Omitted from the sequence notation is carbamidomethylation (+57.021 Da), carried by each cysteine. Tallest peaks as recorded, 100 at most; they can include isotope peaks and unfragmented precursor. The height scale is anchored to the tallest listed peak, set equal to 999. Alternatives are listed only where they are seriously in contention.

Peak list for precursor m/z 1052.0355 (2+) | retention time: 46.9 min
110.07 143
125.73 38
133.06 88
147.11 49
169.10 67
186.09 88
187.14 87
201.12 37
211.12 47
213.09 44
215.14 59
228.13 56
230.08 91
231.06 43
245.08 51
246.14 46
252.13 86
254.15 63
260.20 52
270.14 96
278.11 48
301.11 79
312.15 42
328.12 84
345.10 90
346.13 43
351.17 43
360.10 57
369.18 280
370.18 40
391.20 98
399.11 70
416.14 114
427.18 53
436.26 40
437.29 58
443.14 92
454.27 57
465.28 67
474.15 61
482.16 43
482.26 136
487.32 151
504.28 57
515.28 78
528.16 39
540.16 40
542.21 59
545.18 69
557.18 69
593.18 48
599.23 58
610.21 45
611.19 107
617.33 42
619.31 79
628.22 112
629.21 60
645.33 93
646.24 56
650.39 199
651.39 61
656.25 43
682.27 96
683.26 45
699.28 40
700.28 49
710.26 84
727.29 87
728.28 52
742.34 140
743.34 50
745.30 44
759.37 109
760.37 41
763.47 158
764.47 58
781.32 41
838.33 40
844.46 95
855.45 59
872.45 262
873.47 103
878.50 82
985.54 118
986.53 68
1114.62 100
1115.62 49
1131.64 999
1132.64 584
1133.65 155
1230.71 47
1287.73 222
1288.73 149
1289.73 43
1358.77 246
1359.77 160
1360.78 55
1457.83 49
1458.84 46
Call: ANDDETVAGVPGVDIYNLIK
Probability: 99%
Theoretical neutral mass: 2102.0532 Da; Error: +1.6 ppm; Explained intensity: 62%; Protein: DNA-directed RNA polymerase subunit beta (rpoB, A0A291INM5); Position in protein: 742-761; Stretches of unproven order: A1-N2, P11-V13, N17-L18
Assignments:
m/z 1131.64: y10
m/z 1132.64: y10 M+1
m/z 369.18: internal PGVD
m/z 1358.77: y13
m/z 1287.73: y12
m/z 650.39: y5
m/z 1359.77: y13 M+1
m/z 763.47: y6
m/z 1133.65: y10 M+2
m/z 487.32: y4
m/z 1288.73: y12 M+1
m/z 482.26: internal PGVDI
m/z 416.14: b4
m/z 628.22: b6-H2O
m/z 1114.62: y10-NH3
m/z 391.20: internal IYN
m/z 230.08: internal ND
m/z 345.10: internal NDD
m/z 186.09: b2
m/z 727.29: b7-H2O
m/z 328.12: internal DET-H2O
m/z 878.50: y7
m/z 301.11: b3
m/z 399.11: b4-NH3
m/z 545.18: b5
m/z 254.15: internal GVP
m/z 474.15: internal NDDE
m/z 651.39: y5 M+1
m/z 764.47: y6 M+1
m/z 360.10: internal DDE
m/z 504.28: internal IYNL
m/z 646.24: b6
m/z 228.13: internal NL
m/z 1360.78: y13 M+2
m/z 728.28: b7-NH3
m/z 260.20: y2
m/z 245.08: internal DE
m/z 1457.83: y14
m/z 147.11: y1
m/z 1115.62: y10-NH3 M+1
m/z 278.11: internal YN
m/z 1230.71: y11
m/z 1458.84: y14 M+1
m/z 745.30: b7
m/z 346.13: internal DET
m/z 1289.73: y12 M+2
m/z 231.06: internal DD
m/z 370.18: internal PGVD M+1
m/z 201.12: internal TV

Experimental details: Taxon: Methylomonas sp. Recorded for this sample: strain: DH-1; material: cells; medium: nitrate mineral salts medium with 20% methane. Digestion: trypsin. For these measurements the instrument was Q Exactive Plus and fragmentation was done by HCD.